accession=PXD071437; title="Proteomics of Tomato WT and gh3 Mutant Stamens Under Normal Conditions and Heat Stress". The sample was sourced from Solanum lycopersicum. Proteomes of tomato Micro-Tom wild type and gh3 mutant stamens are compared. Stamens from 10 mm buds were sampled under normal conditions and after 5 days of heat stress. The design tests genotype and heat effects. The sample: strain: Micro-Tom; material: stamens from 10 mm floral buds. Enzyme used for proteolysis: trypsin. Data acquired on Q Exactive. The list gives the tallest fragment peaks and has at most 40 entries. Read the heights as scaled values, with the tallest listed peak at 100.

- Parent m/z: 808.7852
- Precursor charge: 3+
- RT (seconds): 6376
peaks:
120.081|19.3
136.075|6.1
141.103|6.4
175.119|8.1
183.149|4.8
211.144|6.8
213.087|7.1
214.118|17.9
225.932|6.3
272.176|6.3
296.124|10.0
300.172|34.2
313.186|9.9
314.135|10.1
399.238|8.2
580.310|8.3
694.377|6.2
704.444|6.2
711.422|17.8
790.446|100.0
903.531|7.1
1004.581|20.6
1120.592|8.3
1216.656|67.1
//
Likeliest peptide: LWVVNVVNVNAPDTLPIIYER
How sure: 0.90
Alternatives: nothing close
Precursor error: +5.1 ppm
Bond coverage: 9 of 20
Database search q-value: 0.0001
From protein: Methyltransferase PMT27 (A0A3Q7F9C1)
Organism: Solanum lycopersicum
Neutral mass: 2423.334 Da
Stretches of unproven order: L1-W2, V4-V6, V7-A11, P12-D13, P16-I17, I18-E20
Fragment matches: 136.075 (imm. Y) | 175.119 (y(1)) | 183.149 (int. LP-CO) | 211.144 (int. LP) | 213.087 (int. PD) | 214.118 (int. VN) | 272.176 (a(2)) | 296.124 (int. PDT-H2O) | 300.172 (b(2)) | 313.186 (int. VVN) | 314.135 (int. PDT) | 399.238 (b(3)) | 580.310 (y(4)) | 711.422 (b(6)) | 790.446 (y(6)) | 903.531 (y(7)) | 1004.581 (y(8)) | 1216.656 (y(10))